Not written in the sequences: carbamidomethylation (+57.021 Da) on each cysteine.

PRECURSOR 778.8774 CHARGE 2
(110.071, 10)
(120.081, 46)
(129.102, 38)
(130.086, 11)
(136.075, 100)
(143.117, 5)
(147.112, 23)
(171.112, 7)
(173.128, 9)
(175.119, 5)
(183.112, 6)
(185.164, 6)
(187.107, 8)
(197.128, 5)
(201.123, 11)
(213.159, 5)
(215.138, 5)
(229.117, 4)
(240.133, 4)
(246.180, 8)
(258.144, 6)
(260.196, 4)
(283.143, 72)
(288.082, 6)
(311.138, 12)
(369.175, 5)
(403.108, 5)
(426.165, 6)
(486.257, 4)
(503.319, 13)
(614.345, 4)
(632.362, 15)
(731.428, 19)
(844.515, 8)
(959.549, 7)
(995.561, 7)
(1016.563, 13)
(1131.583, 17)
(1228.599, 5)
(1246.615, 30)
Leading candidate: YFDDGDIVEGTVVK, 99%
Modified residues: none
Calculated monoisotopic mass: 1555.7406 Da
Precursor error: -0.2 ppm
Backbone bonds with an ion: 10 of 13
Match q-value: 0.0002
Neutral mass: 1555.740 Da
Identified fragments: 147.112 is y1, 246.180 is y2, 503.319 is y5, 632.362 is y6, 731.428 is y7, 844.515 is y8, 959.549 is y9, 1016.563 is y10, 1131.583 is y11, 1246.615 is y12, 311.138 is b2, 426.165 is b3, 129.102 is y1-18, 130.086 is y1-17, 614.345 is y6-18, 1228.599 is y12-18, 283.143 is a2, 173.128 is int TV-28, 183.112 is int TV-18, 185.164 is int IV-28, 201.123 is int TV, 213.159 is int IV, 229.117 is int DI, 240.133 is int GTV-18, 258.144 is int GTV, 288.082 is int DDG, 403.108 is int DDGD, 120.081 is imm F, 136.075 is imm Y

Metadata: Sample details: organism: Homo sapiens; material: dental calculus (archaeological). Digestion of the proteins employed trypsin. Instrument: Q Exactive Plus (fragmentation by HCD).